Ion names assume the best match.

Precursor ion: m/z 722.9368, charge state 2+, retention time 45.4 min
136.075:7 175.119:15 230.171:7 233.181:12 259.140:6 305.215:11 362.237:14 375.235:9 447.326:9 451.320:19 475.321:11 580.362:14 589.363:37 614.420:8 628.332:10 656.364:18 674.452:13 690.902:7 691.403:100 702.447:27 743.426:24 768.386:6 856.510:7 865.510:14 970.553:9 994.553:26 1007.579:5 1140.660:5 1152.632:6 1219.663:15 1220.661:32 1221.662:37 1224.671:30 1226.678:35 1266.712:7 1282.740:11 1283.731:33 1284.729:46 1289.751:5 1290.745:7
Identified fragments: {"y1 +K[+304.2071]": 451.32, "y2 +E": 580.36, "y3 +Y": 743.43, "y4 +I": 856.51, "y5 +N": 970.55, "b1 +[+304.2071]-G": 362.24, "b2 +L": 475.32, "b3 +N": 589.36, "b4 +I": 702.45, "b5 +Y": 865.51, "b6 +E": 994.55, "a2": 447.33, "a4": 674.45, "immonium Y": 136.08, "intact tag": 305.22}
Proposed peptide: [+304.2071]-GLNIYEK[+304.2071] (very high, 99%)
Modified residues: a TMTpro tag on the N-terminus and a TMTpro tag on K7; Elemental formula: C54[13C]14H111N11[15N]4O18; Explained intensity: 34%; Source protein: Ezrin (EZR, P15311); Protein positions: 224-230; Species: Homo sapiens; Residues whose order the peaks leave open: none

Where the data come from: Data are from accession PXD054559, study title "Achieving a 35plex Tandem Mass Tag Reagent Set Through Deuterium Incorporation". Sampled organism(s): Homo sapiens. The sample: material: cells. Digestion of the proteins employed trypsin. The technique used to fragment the peptides was HCD.